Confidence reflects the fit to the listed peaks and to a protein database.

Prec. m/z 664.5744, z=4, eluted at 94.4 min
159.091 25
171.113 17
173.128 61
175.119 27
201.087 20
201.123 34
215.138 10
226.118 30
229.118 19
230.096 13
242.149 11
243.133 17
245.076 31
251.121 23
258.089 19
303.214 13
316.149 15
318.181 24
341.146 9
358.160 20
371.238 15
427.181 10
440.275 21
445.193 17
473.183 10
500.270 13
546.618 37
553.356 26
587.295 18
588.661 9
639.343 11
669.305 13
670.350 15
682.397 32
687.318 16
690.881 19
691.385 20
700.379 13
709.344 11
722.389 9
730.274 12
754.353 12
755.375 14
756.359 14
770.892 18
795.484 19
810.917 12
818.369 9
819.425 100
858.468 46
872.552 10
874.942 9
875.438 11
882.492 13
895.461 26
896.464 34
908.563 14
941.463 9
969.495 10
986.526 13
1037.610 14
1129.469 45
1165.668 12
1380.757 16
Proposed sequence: SLDELEMAEPC[Carbamidomethyl]SQQELLEIHRK, near certain
Modified residues: carbamidomethylation on C11
Molecular formula: C111H183N31O40S2
Monoisotopic mass: 2654.2680 Da
Precursor error: +0.2 ppm
Bonds covered: 15 of 21
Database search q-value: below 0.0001
From protein: Probable branched-chain-amino-acid aminotransferase (SPO3604, Q5LMF9)
Neutral mass: 2654.268 Da
Assignments: {"a2": 173.13, "AE internal": 201.09, "b2": 201.12, "EL-CO internal": 215.14, "LD internal": 229.12, "PC[Carbamidomethyl]-CO internal": 230.10, "EL internal": 243.13, "DE internal": 245.08, "PC[Carbamidomethyl] internal": 258.09, "y2": 303.21, "b3": 316.15, "LDE internal": 358.16, "b4-H2O": 427.18, "y3": 440.28, "b4": 445.19, "PC[Carbamidomethyl]SQ internal": 473.18, "y13+++": 546.62, "y4": 553.36, "b6-H2O": 669.31, "y5": 682.40, "b6": 687.32, "y11++": 690.88, "y11++ iso1": 691.39, "y12++": 770.89, "y6": 795.48, "y13-NH3++": 810.92, "y13++": 819.43, "y14-H2O++": 874.94, "y14-NH3++": 875.44, "y7": 908.56, "y8": 1037.61, "y9": 1165.67, "y11": 1380.76}

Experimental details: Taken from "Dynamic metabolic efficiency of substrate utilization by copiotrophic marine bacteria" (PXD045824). The study covers Alteromonas macleodii and Ruegeria pomeroyi DSS-3. The protease used was trypsin. MS/MS acquired on Orbitrap Fusion.